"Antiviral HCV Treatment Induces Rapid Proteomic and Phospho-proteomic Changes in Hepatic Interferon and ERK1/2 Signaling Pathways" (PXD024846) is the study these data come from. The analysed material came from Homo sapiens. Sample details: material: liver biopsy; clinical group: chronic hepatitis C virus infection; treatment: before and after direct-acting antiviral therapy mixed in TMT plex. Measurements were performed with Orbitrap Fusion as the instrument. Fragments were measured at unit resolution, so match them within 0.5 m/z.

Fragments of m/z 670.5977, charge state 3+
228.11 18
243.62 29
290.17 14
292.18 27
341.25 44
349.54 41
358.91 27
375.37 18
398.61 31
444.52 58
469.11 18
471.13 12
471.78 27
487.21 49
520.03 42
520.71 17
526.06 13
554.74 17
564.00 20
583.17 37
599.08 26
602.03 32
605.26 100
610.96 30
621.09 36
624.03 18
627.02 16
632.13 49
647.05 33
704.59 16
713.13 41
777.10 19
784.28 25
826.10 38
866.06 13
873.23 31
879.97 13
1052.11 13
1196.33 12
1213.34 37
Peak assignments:
358.91  y3 +PSR
487.21  y4 +Q
602.03  y5 +D
341.25  b3++ +[TMT6plex]-QRS[Phospho]
398.61  b4++ +D
520.03  b6++ +QD
564.00  b7++ +S
621.09  b8++ +D
704.59  b9++ +S[Phospho]
469.11  y4-H2O
583.17  b3-H3PO4
292.18  b3-H3PO4++
349.54  b4-H3PO4++
471.13  b6-H3PO4++
554.74  b7-H2O++
713.13  b10-H3PO4++
777.10  b11-H3PO4++
Suggested sequence: [TMT6plex]-QRS[Phospho]DQDSDS[Phospho]DQPSR
Confidence: highly likely
Lower-ranked matches: [TMT6plex]-QRS[Phospho]DQDS[Phospho]DSDQPSR, less likely
Modifications: a TMT 6/10/11-plex tag on the N-terminus, phosphorylation on S3 and phosphorylation on S9 | Formula: C68[13C]4H119N24[15N]O38P2 | Explained intensity: 44% | Bond coverage: 8 of 13 | Organism: Homo sapiens